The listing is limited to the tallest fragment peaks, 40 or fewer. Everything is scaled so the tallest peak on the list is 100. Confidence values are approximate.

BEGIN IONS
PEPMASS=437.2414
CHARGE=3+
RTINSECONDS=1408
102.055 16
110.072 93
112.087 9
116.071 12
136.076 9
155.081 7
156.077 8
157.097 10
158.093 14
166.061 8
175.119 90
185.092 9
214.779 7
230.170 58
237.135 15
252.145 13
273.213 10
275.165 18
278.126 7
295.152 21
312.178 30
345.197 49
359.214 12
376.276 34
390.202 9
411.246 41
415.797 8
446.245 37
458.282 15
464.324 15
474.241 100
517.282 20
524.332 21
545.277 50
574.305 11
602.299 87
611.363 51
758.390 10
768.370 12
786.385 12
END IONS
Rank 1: [TMT6plex]-DEAGPSIVHR
Match probability: 0.99
Formula: C53[13C]4H93N16[15N]O18 | Matched intensity: 82% | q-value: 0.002 | Peptide ends: one end was not made by the enzyme
Ions assigned:
102.055 immonium E
110.072 immonium H
112.087 immonium R-NH3
155.081 int. GP
157.097 int. PS-CO
158.093 y1-NH3
175.119 y1
185.092 int. PS
230.170 cleaved tag
237.135 int. VH
295.152 y2-NH3
312.178 y2
345.197 b1
411.246 y3
446.245 a2
474.241 b2
517.282 a3
524.332 y4
545.277 b3
574.305 a4
602.299 b4
611.363 y5
758.390 a6
768.370 b6-H2O
786.385 b6

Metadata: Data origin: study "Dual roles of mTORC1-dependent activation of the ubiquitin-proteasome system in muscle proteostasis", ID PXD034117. Organism: Mus musculus. Sample conditions: material: skeletal muscle. Protease: trypsin. The spectra were recorded on Q Exactive HF.